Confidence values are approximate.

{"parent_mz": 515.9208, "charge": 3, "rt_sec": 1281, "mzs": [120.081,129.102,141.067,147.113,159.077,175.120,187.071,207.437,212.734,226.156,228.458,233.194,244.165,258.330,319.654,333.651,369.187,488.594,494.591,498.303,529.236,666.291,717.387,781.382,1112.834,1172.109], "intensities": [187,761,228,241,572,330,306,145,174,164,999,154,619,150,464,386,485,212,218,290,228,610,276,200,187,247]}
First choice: GEADRHVFDM[Oxidation]KPK 95%
Modified residues: oxidation on M10
Precursor error: +0.0 ppm
Intensity explained: 52%
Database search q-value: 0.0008
Source protein: GTP-binding protein 4 (GTPBP4, Q9BZE4)
Protein positions: 607-619
Measured neutral mass: 1544.741 Da
Residues whose order the peaks leave open: G1-E2, A3-R5, V7-K11
Fragment assignments: 147.113 is y1 | 244.165 is y2 | 187.071 is b2 | 529.236 is b5 | 666.291 is b6 | 333.651 is b6^2+ | 129.102 is y1-18 | 226.156 is y2-18 | 717.387 is y6-64 | 159.077 is a2 | 494.591 is prec-64^3+ | 120.081 is immonium F

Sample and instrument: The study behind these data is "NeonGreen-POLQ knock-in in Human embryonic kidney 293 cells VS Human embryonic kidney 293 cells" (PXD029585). Sample source (organism): Homo sapiens. Sample conditions: strain: HEK-293T; material: nuclear extract; extract: mNeonGreen-Trap immunoprecipitation. The protease used was trypsin. The measurements used Orbitrap Exploris 480 as the mass spectrometer and HCD for fragmentation.